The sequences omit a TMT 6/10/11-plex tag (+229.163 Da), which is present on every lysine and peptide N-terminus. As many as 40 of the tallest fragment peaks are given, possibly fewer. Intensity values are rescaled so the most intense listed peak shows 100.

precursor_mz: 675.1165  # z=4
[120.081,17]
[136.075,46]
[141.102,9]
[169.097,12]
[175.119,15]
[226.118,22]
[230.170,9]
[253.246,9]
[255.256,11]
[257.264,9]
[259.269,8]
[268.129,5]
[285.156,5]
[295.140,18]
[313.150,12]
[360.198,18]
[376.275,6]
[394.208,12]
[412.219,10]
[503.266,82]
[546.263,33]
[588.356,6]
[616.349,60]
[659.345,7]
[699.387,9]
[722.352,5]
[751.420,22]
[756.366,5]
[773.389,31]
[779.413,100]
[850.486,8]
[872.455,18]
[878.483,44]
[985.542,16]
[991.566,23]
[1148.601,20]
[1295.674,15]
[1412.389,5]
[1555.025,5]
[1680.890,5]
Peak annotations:
b5	779.41
b3	503.27
b4	616.35
Y immonium	136.08
b6	878.48
y5	546.26
y7	773.39
b7	991.57
internal PAG	226.12
a5	751.42
y10	1148.60
y8	872.46
y3	360.20
F immonium	120.08
y9	985.54
y11	1295.67
y1	175.12
internal PA	169.10
internal PAGS	313.15
internal PAGSV	412.22
cleaved tag	230.17
internal PA-CO	141.10
a6	850.49
y6	659.35
a4	588.36
internal NIG	285.16
y7-NH3	756.37
Possible identities:
- TGDIYVIPAGSVFYLVNIGEGQR (almost certain)
Monoisotopic mass: 2696.4377 Da
Precursor error: -0.3 ppm
Share of listed intensity explained: 86%
Cleavages seen: 14 of 22
Protein match: Cupin type-1 domain-containing protein (KIW84_076090, A0A9D4VX01)
Location: 89-111
Taxon: Pisum sativum
Measured neutral mass: 2696.437 Da
Stretches of unproven order: T1-D3, P8-V12, G19-E20, G21-Q22

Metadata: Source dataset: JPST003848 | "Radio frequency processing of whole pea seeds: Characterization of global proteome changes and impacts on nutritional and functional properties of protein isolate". The sample was sourced from Lathyrus oleraceus subsp. oleraceus. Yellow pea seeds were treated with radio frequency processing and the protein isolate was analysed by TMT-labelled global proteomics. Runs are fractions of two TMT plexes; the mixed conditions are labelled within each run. Experimental condition: material: seed protein isolate. Protein digestion was performed with trypsin. The experiment used Q Exactive as its mass spectrometer.